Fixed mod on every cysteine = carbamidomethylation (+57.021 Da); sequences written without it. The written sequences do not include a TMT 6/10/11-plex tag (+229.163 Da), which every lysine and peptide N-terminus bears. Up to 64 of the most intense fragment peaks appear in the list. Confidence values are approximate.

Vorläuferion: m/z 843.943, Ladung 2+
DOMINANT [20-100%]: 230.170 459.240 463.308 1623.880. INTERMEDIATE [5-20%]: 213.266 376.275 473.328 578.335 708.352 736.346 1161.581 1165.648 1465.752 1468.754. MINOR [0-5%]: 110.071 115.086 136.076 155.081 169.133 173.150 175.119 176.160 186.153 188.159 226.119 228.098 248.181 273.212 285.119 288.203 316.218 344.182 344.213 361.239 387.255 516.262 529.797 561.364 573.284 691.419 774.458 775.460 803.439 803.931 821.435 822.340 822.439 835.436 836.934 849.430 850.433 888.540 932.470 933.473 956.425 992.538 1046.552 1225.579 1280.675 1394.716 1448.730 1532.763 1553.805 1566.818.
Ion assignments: y2 (463.308), intact tag (230.170), b2 (459.240), a5 (708.352), b5 (736.346), y1 (376.275), y3 (578.335), b6 isotope (850.433), b6 (849.430), b1 (344.213), y4 (691.419), y5-CH4SO (774.458), b4 (573.284), a1 (316.218), b7-CH4SO (932.470), y5-NH3 (821.435), precursor-NH3^2 (835.436), b3 (516.262), immonium Y (136.076)
Peptide matches:
- NDGGYLM(+15.99)IDSK (99%)
Source protein: Desmoglein-3 (DSG3, P32926)
Location: 430-440
Residues whose order the peaks leave open: none

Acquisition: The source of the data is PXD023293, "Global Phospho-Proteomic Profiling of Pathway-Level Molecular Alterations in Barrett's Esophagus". Source species: Homo sapiens. Sample conditions: material: esophageal biopsy; multiplexed: Barrett's esophagus, paired adjacent normal and non-Barrett's control biopsies. Proteins were cut into peptides with trypsin. For these measurements the instrument was Q Exactive HF-X. Fragments with a clear isotope pattern were recalculated as singly charged ions.